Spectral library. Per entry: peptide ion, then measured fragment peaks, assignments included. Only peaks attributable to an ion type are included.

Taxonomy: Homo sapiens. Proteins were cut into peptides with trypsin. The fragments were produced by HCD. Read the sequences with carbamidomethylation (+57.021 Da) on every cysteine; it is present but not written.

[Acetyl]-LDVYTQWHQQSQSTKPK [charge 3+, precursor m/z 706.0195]
128.107	79	a1
129.102	18	y1-H2O
136.076	7	imm Y
147.113	5	y1
226.154	7	y2-H2O
230.112	3	internal TQ
230.151	4	internal TK
235.144	3	internal VY-CO
243.133	19	a2
244.165	40	y2
253.117	9	b2-H2O
263.136	3	internal VY
265.119	4	internal YT
271.128	100	b2
342.199	4	a3
370.196	32	b3
372.259	5	y3
393.174	3	internal YTQ
473.303	2	y4
560.338	4	y5
584.805	10	y10(2+)
616.300	4	b5-H2O
677.846	17	y11(2+)
732.868	4	y12-H2O(2+)
733.361	7	y12-NH3(2+)
741.872	14	y12(2+)
775.436	9	y7
783.383	5	y13-H2O(2+)
792.398	55	y13(2+)
865.419	14	y14-NH3(2+)
873.930	85	y14(2+)
903.482	8	y8
914.454	5	y15-H2O(2+)
914.954	7	y15-NH3(2+)
923.464	48	y15(2+)
972.461	5	y16-NH3(2+)
980.975	48	y16(2+)
1031.546	13	y9
1168.608	15	y10
1341.621	3	b10
1354.686	8	y11
ID confidence: 0.99

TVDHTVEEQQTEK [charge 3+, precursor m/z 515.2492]
101.071	16	imm Q
102.056	28	imm E
110.072	20	imm H
129.103	31	y1-H2O
130.087	16	y1-NH3
147.113	34	y1
173.129	100	a2
201.124	20	b2
225.099	8	internal DH-CO
240.097	8	internal EQ-H2O
241.082	9	internal EE-H2O
244.129	15	y4-H2O(2+)
253.093	35	internal DH
258.109	4	internal EQ
258.145	11	y2-H2O
259.093	4	internal EE
276.156	9	y2
336.130	4	internal DHT-H2O
354.142	8	internal DHT
377.203	16	y3
425.212	8	a4
435.203	7	b4-H2O
453.208	11	b4
487.255	4	y4-H2O
488.237	11	y4-NH3
505.261	8	y4
536.247	13	b5-H2O
554.258	13	b5
605.786	6	y10-H2O(2+)
615.301	8	y5-H2O
616.298	15	y5-NH3
633.322	15	y5
635.315	12	b6-H2O
653.329	8	b6
663.304	23	y11-H2O(2+)
672.311	12	y11(2+)
712.838	7	y12-H2O(2+)
713.328	7	y12-NH3(2+)
721.843	7	y12(2+)
762.365	18	y6
764.352	4	b7-H2O
782.367	12	b7
873.392	8	y7-H2O
874.378	8	y7-NH3
891.415	17	y7
990.467	8	y8
1073.502	4	y9-H2O
1091.512	11	y9
ID confidence: 0.99

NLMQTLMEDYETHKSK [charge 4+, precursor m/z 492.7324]
101.071	15	imm Q
102.055	24	imm E
104.053	100	imm M
110.071	28	imm H
129.102	69	y1-H2O
130.086	18	y1-NH3
136.075	59	imm Y
147.112	35	y1
187.143	28	internal TL-CO
200.138	51	a2
215.137	13	internal TL
228.133	36	b2
233.094	23	internal ME-CO
234.143	25	y2
260.105	14	internal MQ
261.088	16	internal ME
266.160	15	internal HK
343.141	12	internal MQT-H2O
359.172	19	b3
361.152	9	internal MQT
362.238	12	y3
376.115	14	internal MED
446.727	19	y7(2+)
499.298	11	y4
504.239	23	y8(2+)
559.754	33	y9-H2O(2+)
568.761	35	y9(2+)
588.274	29	b5
600.348	20	y5
625.279	10	y10-H2O(2+)
634.278	62	y10(2+)
729.384	16	y6
892.444	15	y7
1007.471	19	y8
1136.515	12	y9
ID confidence: 0.99